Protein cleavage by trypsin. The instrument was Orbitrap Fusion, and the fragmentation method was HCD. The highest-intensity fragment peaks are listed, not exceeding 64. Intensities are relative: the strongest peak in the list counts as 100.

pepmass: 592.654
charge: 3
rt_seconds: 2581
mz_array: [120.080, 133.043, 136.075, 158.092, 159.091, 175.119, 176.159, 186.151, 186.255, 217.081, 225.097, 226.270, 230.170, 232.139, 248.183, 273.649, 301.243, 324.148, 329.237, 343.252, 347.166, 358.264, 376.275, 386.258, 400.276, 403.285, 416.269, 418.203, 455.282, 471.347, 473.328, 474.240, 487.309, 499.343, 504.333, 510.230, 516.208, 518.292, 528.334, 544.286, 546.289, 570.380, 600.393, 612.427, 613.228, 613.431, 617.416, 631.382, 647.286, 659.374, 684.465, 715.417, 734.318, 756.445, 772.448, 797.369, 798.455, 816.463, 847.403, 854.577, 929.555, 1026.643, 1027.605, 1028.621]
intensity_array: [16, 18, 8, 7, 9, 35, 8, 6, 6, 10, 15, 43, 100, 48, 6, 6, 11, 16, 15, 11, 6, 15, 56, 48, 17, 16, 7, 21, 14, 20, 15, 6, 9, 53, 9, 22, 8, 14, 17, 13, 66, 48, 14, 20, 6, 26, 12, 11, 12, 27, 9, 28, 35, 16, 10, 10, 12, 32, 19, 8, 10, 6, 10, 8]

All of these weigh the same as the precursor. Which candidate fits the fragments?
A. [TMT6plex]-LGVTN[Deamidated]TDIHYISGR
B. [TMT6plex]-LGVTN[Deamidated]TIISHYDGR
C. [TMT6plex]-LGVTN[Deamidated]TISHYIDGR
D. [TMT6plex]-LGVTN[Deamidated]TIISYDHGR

The answer is B. Per candidate, the matched b and y ions number 8 for A, 15 for B, 11 for C and 13 for D.

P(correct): 0.99
Peak annotations: 136.08 = imm(Y); 158.09 = y1-NH3; 175.12 = y1; 230.17 = cleaved tag; 232.14 = y2; 324.15 = y5 2+; 343.25 = b1; 347.17 = y3; 400.28 = b2; 471.35 = a3; 499.34 = b3; 510.23 = y4; 600.39 = b4; 647.29 = y5; 715.42 = b5; 734.32 = y6; 798.46 = b6-H2O; 816.46 = b6; 847.40 = y7; 929.56 = b7